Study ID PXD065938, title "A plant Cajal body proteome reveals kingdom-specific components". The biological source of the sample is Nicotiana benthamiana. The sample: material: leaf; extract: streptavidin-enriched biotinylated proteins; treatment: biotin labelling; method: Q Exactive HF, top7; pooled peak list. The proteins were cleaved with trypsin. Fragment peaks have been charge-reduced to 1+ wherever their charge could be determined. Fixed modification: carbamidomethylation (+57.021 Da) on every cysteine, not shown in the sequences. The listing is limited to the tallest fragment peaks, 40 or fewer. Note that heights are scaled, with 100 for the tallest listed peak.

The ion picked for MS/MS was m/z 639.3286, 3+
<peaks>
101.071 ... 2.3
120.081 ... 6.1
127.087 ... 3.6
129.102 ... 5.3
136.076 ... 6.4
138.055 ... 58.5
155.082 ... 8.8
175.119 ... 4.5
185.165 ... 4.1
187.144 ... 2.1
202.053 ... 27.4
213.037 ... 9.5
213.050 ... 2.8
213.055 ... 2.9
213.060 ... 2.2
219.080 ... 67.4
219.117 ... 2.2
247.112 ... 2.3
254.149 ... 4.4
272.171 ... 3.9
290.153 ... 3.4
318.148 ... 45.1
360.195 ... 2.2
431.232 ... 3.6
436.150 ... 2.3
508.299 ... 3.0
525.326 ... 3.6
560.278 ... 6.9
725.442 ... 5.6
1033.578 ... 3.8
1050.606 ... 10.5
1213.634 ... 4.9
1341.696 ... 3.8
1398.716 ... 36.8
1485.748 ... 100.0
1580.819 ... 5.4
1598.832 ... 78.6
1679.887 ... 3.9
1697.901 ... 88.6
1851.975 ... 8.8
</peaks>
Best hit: AM[Oxidation]VLSGQM[Dioxidation]PVESLPRPR
Confidence in the match: 90%
Mods: oxidation on M2 and dioxidation on M8
Monoisotopic mass: 1914.9656 Da
Intensity explained: 77%
Source protein: Uncharacterized protein LOC104218542 (LOC104218542, A0A1U7VR03)
Measured neutral mass: 1914.964 Da
Order not fixed by the main ion series: A1-M2, P9-E11, S12-L13, P14-R15
Peak assignments:
ion	m/z
imm(Q)	101.071
b2-64	155.082
y1	175.119
b2	219.080
internal-M[Oxidation]V-28	219.117
internal-M[Oxidation]V	247.112
b3-64	254.149
y2	272.171
a3	290.153
b3	318.148
internal-M[Oxidation]VL	360.195
b4	431.232
internal-SGQM[Dioxidation]	436.150
y4-17	508.299
y4	525.326
y6	725.442
y9-17	1033.578
y9	1050.606
y10	1213.634
y11	1341.696
y12	1398.716
y13	1485.748
y14-18	1580.819
y14	1598.832
y15-18	1679.887
y15	1697.901